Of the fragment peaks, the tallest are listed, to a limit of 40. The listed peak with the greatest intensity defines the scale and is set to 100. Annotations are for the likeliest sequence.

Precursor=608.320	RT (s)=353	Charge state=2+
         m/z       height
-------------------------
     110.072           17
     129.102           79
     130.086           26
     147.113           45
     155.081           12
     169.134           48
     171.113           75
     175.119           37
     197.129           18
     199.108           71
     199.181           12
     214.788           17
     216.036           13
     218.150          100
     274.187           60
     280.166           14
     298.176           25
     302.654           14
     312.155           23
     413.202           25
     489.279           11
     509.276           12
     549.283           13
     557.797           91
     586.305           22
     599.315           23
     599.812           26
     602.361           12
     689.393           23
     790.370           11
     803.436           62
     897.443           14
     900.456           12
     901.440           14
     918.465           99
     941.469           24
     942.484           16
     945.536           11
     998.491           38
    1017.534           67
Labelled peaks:
y(1) +K: 147.113
y(2) +A: 218.150
y(4) +RD: 489.279
y(5) +L: 602.361
y(6) +S: 689.393
y(7) +N: 803.436
y(8) +D: 918.465
y(9) +V: 1017.534
y(10)++ +P: 557.797
b(2) +TP: 199.108
b(3) +V: 298.176
b(4) +D: 413.202
b(9): 998.491
y(1)-H2O: 129.102
y(1)-NH3: 130.086
y(8)-H2O: 900.456
y(8)-NH3: 901.440
y(10)-NH3++: 549.283
b(3)-H2O: 280.166
a(2): 171.113
parent-H2O++: 599.315
parent-NH3++: 599.812
int PV-CO: 169.134
int PV: 197.129
int PVD: 312.155
Sequence: TPVDNSLRDAK
Confidence in the match: firm
Other candidates: nothing close
Chemical formula: C50H86N16O19 | Backbone bonds with an ion: 9 of 10 | From protein: Uncharacterized protein (LOC100825296, I1HKJ4) | Position in protein: 358-368 | Neutral mass: 1214.625 Da

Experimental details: The sample derives from Brachypodium distachyon. The sample: material: leaf; health: healthy; extract: co-immunoprecipitation eluate, in-gel trypsin digest. The protein sample was treated with trypsin for digestion. The instrument in this experiment was Q Exactive HF; ions were fragmented by HCD.